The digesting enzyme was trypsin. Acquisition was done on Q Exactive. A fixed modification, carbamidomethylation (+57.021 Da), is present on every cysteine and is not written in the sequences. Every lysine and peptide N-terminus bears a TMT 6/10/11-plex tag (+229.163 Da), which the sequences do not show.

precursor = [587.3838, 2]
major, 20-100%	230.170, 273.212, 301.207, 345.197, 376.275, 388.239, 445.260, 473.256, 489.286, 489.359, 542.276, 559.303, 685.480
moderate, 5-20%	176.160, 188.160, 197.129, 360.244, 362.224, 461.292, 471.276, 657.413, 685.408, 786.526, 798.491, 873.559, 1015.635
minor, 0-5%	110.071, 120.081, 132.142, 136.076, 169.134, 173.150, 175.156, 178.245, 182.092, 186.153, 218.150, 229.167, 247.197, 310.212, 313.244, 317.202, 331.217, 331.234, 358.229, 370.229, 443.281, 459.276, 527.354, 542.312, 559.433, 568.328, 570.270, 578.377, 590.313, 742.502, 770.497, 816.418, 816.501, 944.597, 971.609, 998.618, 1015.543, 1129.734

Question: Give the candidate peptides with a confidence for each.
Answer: ASTPVLK [probable]

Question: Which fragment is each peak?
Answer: 230.17 is whole tag, 685.48 is y4+, 376.28 is y1+, 273.21 is a1+, 489.29 is b3+, 388.24 is b2+, 489.36 is y2+, 301.21 is b1+, 461.29 is a3+, 685.41 is b5+, 873.56 is y6+, 657.41 is a5+, 360.24 is a2+, 798.49 is b6+, 471.28 is b3-H2O+, 786.53 is y5+, 770.50 is a6+, 568.33 is b4-H2O+, 578.38 is precursor-H2O++, 370.23 is b2-H2O+, 310.21 is internal PVL

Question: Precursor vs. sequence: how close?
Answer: Computed m/z 587.3840, giving -0.3 ppm error.